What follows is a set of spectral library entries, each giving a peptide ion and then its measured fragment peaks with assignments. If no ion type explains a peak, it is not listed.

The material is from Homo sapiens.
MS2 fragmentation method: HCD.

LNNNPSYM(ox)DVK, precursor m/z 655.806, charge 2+
129.103 40 y1-H2O
130.086 22 y1-NH3
136.076 15 imm(Y)
147.113 31 y1
200.140 11 a2
211.108 27 b2-NH3
228.135 70 b2
229.094 41 internal-NN
246.182 48 y2
325.151 15 b3-NH3
342.178 21 b3
361.209 15 y3
426.136 10 internal-YM(ox)D
444.248 11 y4-CH4SO
495.190 13 internal-PSYM(ox)
508.244 20 y4
607.308 15 y5-CH4SO
610.220 36 internal-PSYM(ox)D
671.309 24 y5
694.340 12 y6-CH4SO
709.289 15 internal-PSYM(ox)DV
758.337 20 y6
791.394 97 y7-CH4SO
837.388 11 y7-H2O
855.393 100 y7
905.439 14 y8-CH4SO
969.442 11 y8
1019.482 15 y9-CH4SO
Confidence: very strong, 99%